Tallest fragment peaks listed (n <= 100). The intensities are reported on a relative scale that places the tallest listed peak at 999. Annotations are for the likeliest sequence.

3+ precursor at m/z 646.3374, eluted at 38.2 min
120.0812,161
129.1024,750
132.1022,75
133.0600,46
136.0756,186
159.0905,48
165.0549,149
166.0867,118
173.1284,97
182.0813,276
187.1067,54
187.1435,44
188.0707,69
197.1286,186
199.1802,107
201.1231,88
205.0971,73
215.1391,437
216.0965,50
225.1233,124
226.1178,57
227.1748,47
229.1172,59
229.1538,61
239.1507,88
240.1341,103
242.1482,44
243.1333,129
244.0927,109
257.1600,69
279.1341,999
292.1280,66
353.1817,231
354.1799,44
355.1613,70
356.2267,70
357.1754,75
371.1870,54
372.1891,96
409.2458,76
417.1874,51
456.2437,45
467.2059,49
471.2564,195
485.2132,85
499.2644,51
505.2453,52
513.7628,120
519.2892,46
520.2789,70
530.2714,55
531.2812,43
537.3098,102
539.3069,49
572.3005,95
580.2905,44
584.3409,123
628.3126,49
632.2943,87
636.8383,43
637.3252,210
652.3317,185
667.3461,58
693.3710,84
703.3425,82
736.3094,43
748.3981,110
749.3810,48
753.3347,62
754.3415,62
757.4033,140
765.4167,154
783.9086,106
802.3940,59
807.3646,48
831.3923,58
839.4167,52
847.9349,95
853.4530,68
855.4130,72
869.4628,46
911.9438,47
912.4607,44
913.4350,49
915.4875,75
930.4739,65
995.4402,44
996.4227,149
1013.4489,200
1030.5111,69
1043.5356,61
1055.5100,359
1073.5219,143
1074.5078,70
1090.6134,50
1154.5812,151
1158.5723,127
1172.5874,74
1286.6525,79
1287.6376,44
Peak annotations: 182.0813 [y1] | 409.2458 [y3] | 537.3098 [y4] | 652.3317 [y5] | 765.4167 [y6] | 748.3981 [y13^2] | 783.9086 [y14^2] | 847.9349 [y15^2] | 243.1333 [b2] | 371.1870 [b3] | 1073.5219 [b10] | 1172.5874 [b11] | 519.2892 [y4-18] | 520.2789 [y4-17] | 839.4167 [y15-17^2] | 225.1233 [b2-18] | 353.1817 [b3-18] | 667.3461 [b6-18] | 853.4530 [b8-18] | 1055.5100 [b10-18] | 1154.5812 [b11-18] | 869.4628 [b16-18^2] | 215.1391 [a2] | 356.2267 [QKV internal] | 357.1754 [IDQ internal] | 372.1891 [DQK internal] | 456.2437 [VIDQ internal] | 471.2564 [DQKV internal] | 136.0756 [immonium Y]
Proposed sequence: ELQASRVSSDVIDQKVY (0.99)
PTMs: none | Elemental formula: C83H137N23O30 | Mass error: +0.1 ppm | Matched intensity: 35% | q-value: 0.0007 | From protein: Eukaryotic translation initiation factor 3 subunit L (EIF3L, Q9Y262) | Species: Homo sapiens | Residues whose order the peaks leave open: E1-L2, S5-D10, K15-V16

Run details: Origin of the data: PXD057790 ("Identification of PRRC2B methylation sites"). The sample originates from Homo sapiens. Sample details: strain: HEK 293T; extract: chymotrypsin digest. The enzyme used for digestion was chymotrypsin. Run on Q Exactive, fragmented with HCD.